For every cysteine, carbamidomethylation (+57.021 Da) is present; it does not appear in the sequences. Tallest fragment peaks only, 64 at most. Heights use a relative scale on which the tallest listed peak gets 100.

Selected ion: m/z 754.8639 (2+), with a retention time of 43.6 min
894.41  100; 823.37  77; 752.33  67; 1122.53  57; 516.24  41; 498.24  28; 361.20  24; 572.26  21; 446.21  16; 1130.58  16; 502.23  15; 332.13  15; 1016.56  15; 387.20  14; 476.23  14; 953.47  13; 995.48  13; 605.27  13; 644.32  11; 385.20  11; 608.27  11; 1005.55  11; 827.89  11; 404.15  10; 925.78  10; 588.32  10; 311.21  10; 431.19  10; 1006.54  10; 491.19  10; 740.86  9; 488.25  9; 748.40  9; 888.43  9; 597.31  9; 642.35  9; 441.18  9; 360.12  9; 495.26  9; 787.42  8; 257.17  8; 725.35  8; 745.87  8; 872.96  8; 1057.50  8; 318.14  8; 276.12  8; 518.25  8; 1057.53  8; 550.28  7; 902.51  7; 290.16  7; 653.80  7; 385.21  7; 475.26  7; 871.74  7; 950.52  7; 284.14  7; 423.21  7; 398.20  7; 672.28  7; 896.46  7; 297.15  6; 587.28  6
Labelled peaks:
332.13,internal AME
361.20,y2
387.20,b4
476.23,y3
488.25,a5
498.24,b5-H2O
516.24,b5
597.31,b6-H2O
605.27,y4
653.80,y11-H2O^2
752.33,y5
823.37,y6
894.41,y7
1122.53,y9
Putative peptide: ALAMEVAAFEDWR
How sure: firm, 99%
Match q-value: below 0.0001
Protein: DNA mismatch repair protein MutS (mutS, Q9AC54)
Location: 554-566
Precursor neutral mass: 1507.713 Da
Order not shown by the fragments: A1-M4, W12-R13

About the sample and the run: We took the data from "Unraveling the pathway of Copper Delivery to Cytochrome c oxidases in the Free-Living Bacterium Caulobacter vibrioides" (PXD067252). Sample origin: Caulobacter vibrioides NA1000. Experimental condition: strain: NA1000; material: whole cells. Proteolysis was carried out with trypsin. What were the spectra measured on? timsTOF Pro.